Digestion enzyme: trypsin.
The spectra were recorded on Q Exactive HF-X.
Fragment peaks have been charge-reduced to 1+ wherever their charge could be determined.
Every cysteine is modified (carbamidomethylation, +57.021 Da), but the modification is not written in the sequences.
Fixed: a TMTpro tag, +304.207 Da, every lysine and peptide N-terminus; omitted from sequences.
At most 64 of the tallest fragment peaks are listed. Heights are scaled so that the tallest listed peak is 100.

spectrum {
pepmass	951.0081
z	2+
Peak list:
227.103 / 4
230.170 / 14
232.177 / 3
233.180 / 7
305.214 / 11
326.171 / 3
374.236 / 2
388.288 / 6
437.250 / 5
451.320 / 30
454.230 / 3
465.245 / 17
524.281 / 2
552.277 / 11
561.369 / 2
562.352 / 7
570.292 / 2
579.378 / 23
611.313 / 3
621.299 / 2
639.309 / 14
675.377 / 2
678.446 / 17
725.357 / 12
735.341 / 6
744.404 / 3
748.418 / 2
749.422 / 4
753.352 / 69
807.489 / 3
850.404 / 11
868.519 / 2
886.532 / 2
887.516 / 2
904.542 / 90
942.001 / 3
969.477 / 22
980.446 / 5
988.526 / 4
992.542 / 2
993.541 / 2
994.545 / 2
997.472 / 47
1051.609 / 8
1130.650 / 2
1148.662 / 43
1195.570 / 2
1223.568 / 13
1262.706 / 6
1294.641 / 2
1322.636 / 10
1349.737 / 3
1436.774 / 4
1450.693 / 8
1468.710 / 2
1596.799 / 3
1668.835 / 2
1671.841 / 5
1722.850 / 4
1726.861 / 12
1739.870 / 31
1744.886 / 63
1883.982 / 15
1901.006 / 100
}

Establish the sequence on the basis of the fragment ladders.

Precursor neutral mass is 1900.002 Da (m/z 951.0081, charge state 2+).

Here is the y series, read from the C-terminus and starting from water plus a proton (19.018):
y1 451.320: +432.302 = K(+304.21)
y2 579.378: +128.058 = Q
y3 678.446: +99.068 = V
y4 807.489: +129.043 = E
y5 904.542: +97.053 = P
y6 1051.609: +147.067 = F
y7 1148.662: +97.053 = P
y8 1262.706: +114.044 = N
y9 1349.737: +87.031 = S
y10 1436.774: +87.037 = S
From the final y ion to the full peptide (MH+): 464.23 = C(+57.02) with the terminal +304.21

b series, read from the N-terminus, beginning at a proton (1.007):
b1 465.245: +464.238 = C(+57.02) with the terminal +304.21
b2 552.277: +87.032 = S
b3 639.309: +87.032 = S
b4 753.352: +114.043 = N
b5 850.404: +97.052 = P
b6 997.472: +147.068 = F
b8 1223.568: +226.096 = possibly E + P
b9 1322.636: +99.068 = V
b10 1450.693: +128.057 = Q
Whole peptide (MH+, less water) minus the last b ion: 432.31 = K(+304.21)

Matched to CSSNPFPEVQK, 1900.001 Da calc.

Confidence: high
Peak identities:
- 1901.006: parent
- 904.542: y5
- 753.352: b4
- 997.472: b6
- 1148.662: y7
- 451.320: y1
- 579.378: y2
- 969.477: a6
- 678.446: y3
- 465.245: b1
- 639.309: b3
- 1223.568: b8
- 725.357: a4
- 305.214: cleaved tag
- 850.404: b5
- 552.277: b2
- 1322.636: b9
- 1051.609: y6
- 1450.693: b10
- 562.352: y2-NH3
- 735.341: b4-H2O
- 1262.706: y8
- 437.250: a1
- 980.446: b6-NH3
- 1436.774: y10
- 227.103: internal PE
- 326.171: internal PEV
- 611.313: a3
- 807.489: y4
- 454.230: internal PEVQ
- 1349.737: y9
- 942.001: parent-H2O^2
- 621.299: b3-H2O
- 1195.570: a8
- 524.281: a2
- 887.516: y5-NH3
- 675.377: y9^2
- 1294.641: a9
- 886.532: y5-H2O
- 570.292: internal PFPEV
- 561.369: y2-H2O
- 1130.650: y7-H2O